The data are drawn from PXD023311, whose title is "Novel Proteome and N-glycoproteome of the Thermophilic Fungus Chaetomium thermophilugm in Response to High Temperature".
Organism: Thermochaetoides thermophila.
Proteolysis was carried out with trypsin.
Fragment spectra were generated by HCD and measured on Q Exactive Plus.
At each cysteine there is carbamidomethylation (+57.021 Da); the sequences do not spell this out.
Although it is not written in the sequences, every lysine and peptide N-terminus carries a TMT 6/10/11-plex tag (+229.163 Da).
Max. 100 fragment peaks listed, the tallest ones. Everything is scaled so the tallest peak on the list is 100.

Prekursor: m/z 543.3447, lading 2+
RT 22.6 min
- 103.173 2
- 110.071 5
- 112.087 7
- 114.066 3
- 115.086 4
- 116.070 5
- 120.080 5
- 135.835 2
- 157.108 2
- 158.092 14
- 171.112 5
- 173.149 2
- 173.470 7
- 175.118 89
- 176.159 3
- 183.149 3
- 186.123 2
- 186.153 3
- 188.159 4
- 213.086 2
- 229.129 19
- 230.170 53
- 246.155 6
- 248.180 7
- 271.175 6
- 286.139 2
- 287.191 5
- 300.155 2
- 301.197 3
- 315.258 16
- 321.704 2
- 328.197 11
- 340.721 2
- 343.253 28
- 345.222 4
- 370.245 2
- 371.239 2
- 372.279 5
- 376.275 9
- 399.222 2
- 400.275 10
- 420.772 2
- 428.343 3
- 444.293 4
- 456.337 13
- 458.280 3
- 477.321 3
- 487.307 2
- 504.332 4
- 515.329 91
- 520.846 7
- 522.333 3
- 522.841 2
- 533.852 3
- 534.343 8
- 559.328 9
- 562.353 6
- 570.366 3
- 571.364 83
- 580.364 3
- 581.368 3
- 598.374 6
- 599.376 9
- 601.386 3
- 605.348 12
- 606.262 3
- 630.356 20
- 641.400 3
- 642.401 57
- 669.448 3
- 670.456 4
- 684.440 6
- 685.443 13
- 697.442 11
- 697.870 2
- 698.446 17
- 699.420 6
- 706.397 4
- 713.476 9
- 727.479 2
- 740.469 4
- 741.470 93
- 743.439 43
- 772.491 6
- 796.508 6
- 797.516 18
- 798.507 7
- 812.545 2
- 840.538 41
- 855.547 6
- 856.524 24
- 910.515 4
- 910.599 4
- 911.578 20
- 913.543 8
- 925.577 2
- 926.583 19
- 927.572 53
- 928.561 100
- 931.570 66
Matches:
1. LIDAVVAR	0.99
Elemental formula: C46[13C]4H89N12[15N]O13
Calculated mass: 1084.6807 Da
Neutral mass: 1084.675 Da
Residues whose order the peaks leave open: none
Identified fragments: 175.12 y1 +R, 246.16 y2 +A, 345.22 y3 +V, 444.29 y4 +V, 515.33 y5 +A, 630.36 y6 +D, 743.44 y7 +I, 343.25 b1 +L, 456.34 b2 +I, 571.36 b3 +D, 642.40 b4 +A, 741.47 b5 +V, 840.54 b6 +V, 911.58 b7 +A, 157.11 y1-H2O, 158.09 y1-NH3, 229.13 y2-NH3, 328.20 y3-NH3, 315.26 a1, 428.34 a2, 713.48 a5, 812.55 a6, 534.34 precursor-H2O(2+), 171.11 internal AV, 286.14 internal DAV, 300.16 internal IDA, 399.22 internal IDAV, 112.09 imm R-NH3, 230.17 whole tag
Likely co-fragmented peptide: GLPTVVLR (2+), giving 400.28 b2, 598.37 b4, 684.44 y6, 697.44 b5, 796.51 b6